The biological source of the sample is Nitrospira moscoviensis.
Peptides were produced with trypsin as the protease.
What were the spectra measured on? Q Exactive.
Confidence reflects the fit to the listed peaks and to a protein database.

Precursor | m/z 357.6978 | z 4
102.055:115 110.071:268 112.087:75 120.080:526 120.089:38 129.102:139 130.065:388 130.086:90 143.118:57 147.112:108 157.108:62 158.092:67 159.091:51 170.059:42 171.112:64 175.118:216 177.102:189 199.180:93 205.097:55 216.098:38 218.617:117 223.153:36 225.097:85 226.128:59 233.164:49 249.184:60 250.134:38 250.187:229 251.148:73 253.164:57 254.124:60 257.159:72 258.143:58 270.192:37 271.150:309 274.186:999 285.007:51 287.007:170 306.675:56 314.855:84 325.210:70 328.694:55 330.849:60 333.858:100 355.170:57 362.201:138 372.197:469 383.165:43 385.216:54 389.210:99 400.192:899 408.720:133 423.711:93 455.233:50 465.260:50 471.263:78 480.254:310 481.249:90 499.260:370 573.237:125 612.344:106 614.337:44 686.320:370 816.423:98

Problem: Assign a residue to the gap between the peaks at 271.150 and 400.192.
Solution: The peaks are 129.042 apart, matching glutamate (E) with residue mass 129.043.

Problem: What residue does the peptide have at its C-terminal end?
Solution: K, lysine.

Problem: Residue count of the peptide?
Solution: 12 amino acid residues.

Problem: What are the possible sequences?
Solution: RNEVLGFLHSQK
Probability correct: 99%
Other possibilities: none

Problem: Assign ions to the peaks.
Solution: imm. E (102.055), imm. H (110.071), imm. R-NH3 (112.087), imm. F (120.080), y1-H2O (129.102), y1-NH3 (130.086), int LG-CO (143.118), y1 (147.112), int LG (171.112), int GF-CO (177.102), int GF (205.097), int SQ (216.098), int LH-CO (223.153), int HS (225.097), b4²⁺ (250.134), int LH (251.148), b2-NH3 (254.124), y2-H2O (257.159), y2-NH3 (258.143), b2 (271.150), b5²⁺ (306.675), y3 (362.201), a3 (372.197), b3-NH3 (383.165), b3 (400.192), b7²⁺ (408.720), b8²⁺ (465.260), a4 (471.263), b4-H2O (481.249), b4 (499.260), b5 (612.344)